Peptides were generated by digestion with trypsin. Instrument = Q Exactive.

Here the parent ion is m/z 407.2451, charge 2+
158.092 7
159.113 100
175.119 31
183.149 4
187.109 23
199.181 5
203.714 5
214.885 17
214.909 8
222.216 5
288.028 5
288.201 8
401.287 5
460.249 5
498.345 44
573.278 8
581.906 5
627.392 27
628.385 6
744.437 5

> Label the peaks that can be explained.
158.092: y1-NH3
159.113: a2
175.119: y1
187.109: b2
288.201: y2
401.287: y3
498.345: y4
627.392: y5

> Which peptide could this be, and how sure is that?
1) SVEPLLR, 0.99

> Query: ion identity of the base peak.
It is a2 at m/z 159.113: the first 2 residues (SV), charge 1+, minus CO.

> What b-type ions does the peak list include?
b2.

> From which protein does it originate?
ESX-3 secretion system protein EccA3 (eccA3, P9WPI3), residues 617 to 623.

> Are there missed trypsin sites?
None were missed.